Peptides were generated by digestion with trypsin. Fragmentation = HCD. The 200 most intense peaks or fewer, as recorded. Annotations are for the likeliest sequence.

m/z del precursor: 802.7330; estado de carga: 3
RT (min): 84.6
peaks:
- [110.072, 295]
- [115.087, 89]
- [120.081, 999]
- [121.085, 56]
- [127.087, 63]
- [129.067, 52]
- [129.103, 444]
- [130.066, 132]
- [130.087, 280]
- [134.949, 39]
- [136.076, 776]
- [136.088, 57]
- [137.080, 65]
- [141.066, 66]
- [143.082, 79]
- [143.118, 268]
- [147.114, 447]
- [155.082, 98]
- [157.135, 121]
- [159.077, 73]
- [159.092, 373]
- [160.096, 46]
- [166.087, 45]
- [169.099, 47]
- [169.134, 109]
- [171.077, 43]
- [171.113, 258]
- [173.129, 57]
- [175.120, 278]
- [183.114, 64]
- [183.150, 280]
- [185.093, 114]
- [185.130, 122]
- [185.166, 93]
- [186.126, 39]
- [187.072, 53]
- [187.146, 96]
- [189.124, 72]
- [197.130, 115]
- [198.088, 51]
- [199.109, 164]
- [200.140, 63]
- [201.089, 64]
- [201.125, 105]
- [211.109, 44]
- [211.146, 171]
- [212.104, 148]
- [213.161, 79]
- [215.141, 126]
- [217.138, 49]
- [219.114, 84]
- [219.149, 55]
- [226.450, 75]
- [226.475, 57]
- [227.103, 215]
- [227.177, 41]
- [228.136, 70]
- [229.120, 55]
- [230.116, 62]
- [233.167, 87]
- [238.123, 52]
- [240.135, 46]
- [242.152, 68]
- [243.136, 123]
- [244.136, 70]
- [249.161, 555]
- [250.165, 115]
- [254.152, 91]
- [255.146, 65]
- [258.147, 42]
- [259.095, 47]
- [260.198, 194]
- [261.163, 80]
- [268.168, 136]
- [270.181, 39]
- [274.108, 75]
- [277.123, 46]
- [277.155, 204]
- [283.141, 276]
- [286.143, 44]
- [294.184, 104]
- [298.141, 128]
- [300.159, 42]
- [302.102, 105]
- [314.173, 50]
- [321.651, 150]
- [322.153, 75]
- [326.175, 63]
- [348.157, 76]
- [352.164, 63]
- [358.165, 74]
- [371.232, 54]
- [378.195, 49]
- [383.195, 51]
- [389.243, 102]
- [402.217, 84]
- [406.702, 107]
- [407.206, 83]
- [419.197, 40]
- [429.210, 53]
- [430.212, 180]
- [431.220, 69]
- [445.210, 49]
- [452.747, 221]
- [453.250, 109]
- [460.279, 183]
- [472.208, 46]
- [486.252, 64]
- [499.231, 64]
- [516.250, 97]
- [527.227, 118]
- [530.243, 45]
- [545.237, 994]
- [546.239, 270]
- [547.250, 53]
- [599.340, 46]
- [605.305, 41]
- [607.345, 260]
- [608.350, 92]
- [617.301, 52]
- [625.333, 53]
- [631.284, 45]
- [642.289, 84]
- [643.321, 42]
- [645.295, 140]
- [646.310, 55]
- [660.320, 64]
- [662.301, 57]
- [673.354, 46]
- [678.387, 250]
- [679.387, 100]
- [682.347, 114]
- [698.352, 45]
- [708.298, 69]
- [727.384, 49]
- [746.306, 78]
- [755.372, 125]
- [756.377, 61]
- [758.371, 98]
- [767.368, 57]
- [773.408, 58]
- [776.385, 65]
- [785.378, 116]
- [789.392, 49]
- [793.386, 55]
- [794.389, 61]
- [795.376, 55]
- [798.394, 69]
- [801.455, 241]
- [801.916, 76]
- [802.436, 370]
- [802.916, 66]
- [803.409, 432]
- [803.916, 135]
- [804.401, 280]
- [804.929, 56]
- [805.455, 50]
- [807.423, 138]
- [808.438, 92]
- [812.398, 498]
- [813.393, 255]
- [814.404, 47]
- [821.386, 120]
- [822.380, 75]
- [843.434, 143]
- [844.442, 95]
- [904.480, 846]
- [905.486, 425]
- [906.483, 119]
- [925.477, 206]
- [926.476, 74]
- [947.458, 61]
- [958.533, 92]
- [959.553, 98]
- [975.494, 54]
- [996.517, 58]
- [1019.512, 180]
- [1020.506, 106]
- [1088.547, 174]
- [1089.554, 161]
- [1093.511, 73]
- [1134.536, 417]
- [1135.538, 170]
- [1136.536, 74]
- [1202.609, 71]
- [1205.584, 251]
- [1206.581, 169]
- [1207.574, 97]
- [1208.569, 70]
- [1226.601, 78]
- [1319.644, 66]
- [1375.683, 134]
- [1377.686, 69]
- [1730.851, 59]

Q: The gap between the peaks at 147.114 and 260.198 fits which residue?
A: The gap is 113.084, which matches leucine or isoleucine (L/I), residue mass 113.084.

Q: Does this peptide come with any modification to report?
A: No, nothing to report.

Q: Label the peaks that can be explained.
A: immonium F (120.08) | immonium F iso1 (121.09) | y1-H2O (129.10) | y1-NH3 (130.09) | immonium Y (136.08) | immonium Y iso1 (137.08) | y1 (147.11) | internal-PGG (212.10) | internal-GLA (242.15) | a2 (249.16) | a2 iso1 (250.17) | y2 (260.20) | internal-PLG (268.17) | b2 (277.16) | internal-PGGA (283.14) | internal-PEA (298.14) | internal-LAD (300.16) | internal-ADD (302.10) | internal-AEL (314.17) | internal-DPL (326.18) | internal-EAF (348.16) | y3-H2O (371.23) | internal-DPLG (383.20) | y3 (389.24) | internal-EAFA (419.20) | internal-PGGAF (430.21) | internal-PEAF (445.21) | y8^2+ (452.75) | y8^2+ iso1 (453.25) | y4 (460.28) | internal-PEAFA (516.25) | internal-PGGAFD (545.24) | internal-PGGAFD iso1 (546.24) | y5 (607.35) | y5 iso1 (608.35) | internal-PEAFAE (645.30) | y6 (678.39) | y6 iso1 (679.39) | y7 (807.42) | b8 (821.39) | y8 (904.48) | y8 iso1 (905.49) | y8 iso2 (906.48) | y9 (1019.51) | b11 (1088.55) | b11 iso1 (1089.55) | y10 (1134.54) | y10 iso1 (1135.54) | y10 iso2 (1136.54) | y11 (1205.58) | y11 iso1 (1206.58) | y11 iso2 (1207.57) | y11 iso3 (1208.57) | y13 (1375.68)

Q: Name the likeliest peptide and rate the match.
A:
- IYPGGAFDPLGLADDPEAFAELK - 0.99

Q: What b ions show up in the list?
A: b2, b8 and b11.

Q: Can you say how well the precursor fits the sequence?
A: The error is -0.8 ppm, given a calculated m/z of 802.7336.